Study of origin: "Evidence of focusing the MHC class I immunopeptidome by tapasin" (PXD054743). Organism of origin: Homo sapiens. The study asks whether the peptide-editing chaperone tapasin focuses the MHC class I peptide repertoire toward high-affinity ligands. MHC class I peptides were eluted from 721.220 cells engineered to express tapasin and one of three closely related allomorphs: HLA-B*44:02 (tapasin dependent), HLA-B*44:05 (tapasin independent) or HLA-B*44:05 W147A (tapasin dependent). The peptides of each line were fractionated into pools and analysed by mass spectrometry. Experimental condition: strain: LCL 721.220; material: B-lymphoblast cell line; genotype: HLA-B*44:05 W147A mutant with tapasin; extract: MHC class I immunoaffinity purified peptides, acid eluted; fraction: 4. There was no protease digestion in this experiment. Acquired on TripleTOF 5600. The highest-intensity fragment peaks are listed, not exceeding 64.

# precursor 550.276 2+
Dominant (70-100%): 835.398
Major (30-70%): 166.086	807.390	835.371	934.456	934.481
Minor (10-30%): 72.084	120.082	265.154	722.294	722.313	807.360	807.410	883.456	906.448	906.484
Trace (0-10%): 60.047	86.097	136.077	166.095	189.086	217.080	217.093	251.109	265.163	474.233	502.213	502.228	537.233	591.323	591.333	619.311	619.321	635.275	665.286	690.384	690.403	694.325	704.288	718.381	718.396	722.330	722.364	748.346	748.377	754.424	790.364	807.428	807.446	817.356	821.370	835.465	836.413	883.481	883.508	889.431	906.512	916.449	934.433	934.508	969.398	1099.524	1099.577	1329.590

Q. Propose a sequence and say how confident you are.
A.
#1 SEERYGLVF (prob. 99%)

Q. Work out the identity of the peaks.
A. 86.097 imm(L/I), 120.082 imm(F), 136.077 imm(Y), 166.086 y1, 189.086 a2, 217.080 b2, 265.154 y2, 474.233 a4, 502.228 b4, 665.286 b5, 704.288 b6-H2O, 722.313 b6, 754.424 y6, 807.390 a7, 817.356 b7-H2O, 835.398 b7, 836.413 b7 13C, 883.456 y7, 916.449 b8-H2O, 934.456 b8

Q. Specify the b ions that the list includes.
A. b2, b4, b5, b6, b7 and b8.